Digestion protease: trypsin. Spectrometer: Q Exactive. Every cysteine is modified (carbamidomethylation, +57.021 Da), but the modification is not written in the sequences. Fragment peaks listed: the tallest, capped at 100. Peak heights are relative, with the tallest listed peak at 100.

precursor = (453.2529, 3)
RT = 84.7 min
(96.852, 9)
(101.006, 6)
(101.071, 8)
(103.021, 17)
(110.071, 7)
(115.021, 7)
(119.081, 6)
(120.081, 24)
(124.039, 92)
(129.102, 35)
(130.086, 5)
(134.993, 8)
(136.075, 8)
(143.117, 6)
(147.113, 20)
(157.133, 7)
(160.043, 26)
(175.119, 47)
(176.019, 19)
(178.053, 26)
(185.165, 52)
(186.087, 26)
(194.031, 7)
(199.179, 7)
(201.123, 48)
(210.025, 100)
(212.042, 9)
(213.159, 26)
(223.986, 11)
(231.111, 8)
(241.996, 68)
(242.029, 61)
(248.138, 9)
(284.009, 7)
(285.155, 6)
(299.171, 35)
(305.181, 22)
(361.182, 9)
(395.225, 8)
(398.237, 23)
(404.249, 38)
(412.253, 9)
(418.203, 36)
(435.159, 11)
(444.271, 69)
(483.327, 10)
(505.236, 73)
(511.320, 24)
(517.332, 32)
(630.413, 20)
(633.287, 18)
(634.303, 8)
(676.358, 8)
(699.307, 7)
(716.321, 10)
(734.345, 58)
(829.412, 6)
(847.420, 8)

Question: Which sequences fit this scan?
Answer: LVANLITQSGADR
Probability correct: 99%

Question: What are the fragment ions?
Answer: y5 505.236, y7 734.345, a2 185.165, y1 175.119, y4 418.203, internal-ANL 299.171, b2 213.159, b5 511.320, b4 398.237, y6 633.287, a5 483.327, y7-H2O 716.321, y3 361.182, internal-ANLI 412.253, Imm-Q 101.071, y8 847.420, y8-H2O 829.412, internal-VAN 285.155

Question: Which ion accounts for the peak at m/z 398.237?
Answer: m/z 398.237 represents b4, namely the first 4 residues (LVAN), charge 1+.